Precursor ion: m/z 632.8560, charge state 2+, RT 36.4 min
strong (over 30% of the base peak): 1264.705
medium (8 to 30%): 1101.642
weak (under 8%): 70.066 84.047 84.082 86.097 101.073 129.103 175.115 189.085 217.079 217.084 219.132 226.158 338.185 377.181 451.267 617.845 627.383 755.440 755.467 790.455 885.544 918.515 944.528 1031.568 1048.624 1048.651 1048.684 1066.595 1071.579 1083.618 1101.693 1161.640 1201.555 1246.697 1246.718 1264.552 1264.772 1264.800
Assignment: SELQSRLIRY [0.90]
Modifications: none; Formula: C55H93N17O17; Theoretical neutral mass: 1263.6935 Da; Precursor mass error: +3.1 ppm; Protein: Mdm2-binding protein (MTBP, Q96DY7); Protein positions: 676-685; Observed mass: 1263.697 Da; Stretches of unproven order: S1-E2, L3-L7
Interpreted peaks:
ion	m/z
y2	338.19
y3	451.27
y8	1048.62
b2	217.08
b9	1083.62
y6-NH3	790.46
y7-NH3	918.52
b9-NH3	1066.60
a2	189.09
parent	1264.71
imm(L/I)	86.10

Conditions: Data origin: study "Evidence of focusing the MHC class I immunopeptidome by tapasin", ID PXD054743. Sample species: Homo sapiens. The study asks whether the peptide-editing chaperone tapasin focuses the MHC class I peptide repertoire toward high-affinity ligands. MHC class I peptides were eluted from 721.220 cells engineered to express tapasin and one of three closely related allomorphs: HLA-B*44:02 (tapasin dependent), HLA-B*44:05 (tapasin independent) or HLA-B*44:05 W147A (tapasin dependent). The peptides of each line were fractionated into pools and analysed by mass spectrometry. Recorded for this sample: strain: LCL 721.220; material: B-lymphoblast cell line; genotype: HLA-B*44:02 with tapasin; extract: MHC class I immunoaffinity purified peptides, acid eluted; fraction: 6. Measurement was carried out with no protease digestion. Instrument of acquisition: TripleTOF 5600.